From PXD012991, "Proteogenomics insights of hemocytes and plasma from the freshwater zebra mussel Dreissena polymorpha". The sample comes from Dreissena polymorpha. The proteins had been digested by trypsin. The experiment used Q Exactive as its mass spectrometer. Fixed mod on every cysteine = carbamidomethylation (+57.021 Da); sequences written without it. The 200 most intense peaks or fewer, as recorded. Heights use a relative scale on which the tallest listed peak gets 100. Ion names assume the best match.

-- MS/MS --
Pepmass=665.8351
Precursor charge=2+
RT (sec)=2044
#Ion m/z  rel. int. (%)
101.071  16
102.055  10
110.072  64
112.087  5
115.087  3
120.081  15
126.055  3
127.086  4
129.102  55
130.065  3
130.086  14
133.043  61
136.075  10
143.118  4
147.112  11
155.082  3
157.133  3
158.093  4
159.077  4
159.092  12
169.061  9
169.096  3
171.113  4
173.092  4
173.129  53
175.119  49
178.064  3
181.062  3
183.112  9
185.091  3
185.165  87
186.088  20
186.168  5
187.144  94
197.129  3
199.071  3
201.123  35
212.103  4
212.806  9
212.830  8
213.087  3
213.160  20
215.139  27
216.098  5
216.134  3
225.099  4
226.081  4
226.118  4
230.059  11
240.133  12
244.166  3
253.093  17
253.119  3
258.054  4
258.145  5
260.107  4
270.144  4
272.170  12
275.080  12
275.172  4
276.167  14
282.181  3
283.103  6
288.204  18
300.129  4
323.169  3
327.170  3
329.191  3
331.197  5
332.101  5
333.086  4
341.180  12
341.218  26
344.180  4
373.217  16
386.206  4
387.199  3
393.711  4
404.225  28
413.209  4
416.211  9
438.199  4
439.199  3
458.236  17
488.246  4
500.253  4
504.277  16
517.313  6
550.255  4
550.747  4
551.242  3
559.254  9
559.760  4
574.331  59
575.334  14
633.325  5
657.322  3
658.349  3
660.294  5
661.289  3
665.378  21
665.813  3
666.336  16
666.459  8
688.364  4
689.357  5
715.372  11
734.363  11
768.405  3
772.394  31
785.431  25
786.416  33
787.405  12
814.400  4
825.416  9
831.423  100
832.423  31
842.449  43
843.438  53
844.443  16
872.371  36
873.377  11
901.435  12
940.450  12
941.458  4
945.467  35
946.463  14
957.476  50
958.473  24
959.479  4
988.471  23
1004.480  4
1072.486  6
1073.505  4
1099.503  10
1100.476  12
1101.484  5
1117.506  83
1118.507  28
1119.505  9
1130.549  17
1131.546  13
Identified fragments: [(831.42, "y7"), (173.13, "a2"), (175.12, "y1"), (201.12, "b2"), (945.47, "y8"), (832.42, "y7 isotope"), (288.20, "y2"), (1130.55, "y10"), (504.28, "y4"), (101.07, "Q immonium"), (946.46, "y8 isotope"), (1131.55, "y10 isotope"), (240.13, "b3-H2O"), (734.36, "y6"), (102.06, "E immonium"), (416.21, "y7++"), (183.11, "b2-H2O"), (112.09, "R-NH3 immonium"), (258.15, "b3"), (633.33, "y5"), (1073.51, "y9"), (386.21, "b4"), (158.09, "y1-NH3"), (300.13, "int GQN"), (500.25, "b5"), (814.40, "y7-NH3"), (657.32, "parent-NH3++")]
Candidates:
  SLGQNPTESEIR [near certain, 99%]
Theoretical neutral mass: 1329.6525 Da; Error: +2.4 ppm; Explained intensity: 24%; From protein: EF-hand domain-containing protein (DPMN_078217, A0A9D4BQB1); Residues: 38-49; Species: Dreissena polymorpha; Neutral mass: 1329.656 Da; Stretches of unproven order: S1-L2, S9-E10